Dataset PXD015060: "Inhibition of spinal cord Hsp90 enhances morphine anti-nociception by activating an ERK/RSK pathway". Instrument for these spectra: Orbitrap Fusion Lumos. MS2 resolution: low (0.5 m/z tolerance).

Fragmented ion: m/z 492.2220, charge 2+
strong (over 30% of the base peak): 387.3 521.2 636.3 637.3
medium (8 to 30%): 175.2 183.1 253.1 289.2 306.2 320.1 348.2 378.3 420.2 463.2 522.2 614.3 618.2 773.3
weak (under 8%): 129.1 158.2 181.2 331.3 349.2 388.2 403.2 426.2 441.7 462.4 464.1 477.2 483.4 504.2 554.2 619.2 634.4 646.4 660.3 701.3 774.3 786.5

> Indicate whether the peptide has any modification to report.
Yes, the following: ammonia loss on the N-terminus.

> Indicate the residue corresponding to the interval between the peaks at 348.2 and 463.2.
The gap comes to 115.0. The residue that fits is aspartate (D), residue mass 115.0.

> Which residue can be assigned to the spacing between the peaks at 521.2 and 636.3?
The gap equals 115.1 and corresponds to aspartate (D), which has a residue mass of 115.0.

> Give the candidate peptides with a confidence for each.
(-17.03)-QVHDTNMR (confidence 99%)

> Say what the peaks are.
m/z 175.2: y1
m/z 183.1: a2
m/z 289.2: y2-NH3
m/z 306.2: y2
m/z 320.1: a3
m/z 348.2: b3
m/z 378.3: y6-H2O(2+)
m/z 387.3: y6(2+)
m/z 403.2: y3-NH3
m/z 420.2: y3
m/z 463.2: b4
m/z 464.1: b4 13C
m/z 504.2: y4-NH3
m/z 521.2: y4
m/z 522.2: y4 13C
m/z 618.2: y5-H2O
m/z 636.3: y5
m/z 637.3: y5 13C
m/z 660.3: b6-H2O
m/z 773.3: y6
m/z 774.3: y6 13C

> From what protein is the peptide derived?
Synaptic vesicle glycoprotein 2A (Sv2a, Q9JIS5), residues 376 to 383 (not unique: other genes encoding it, 1).

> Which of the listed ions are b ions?
b3 and b4.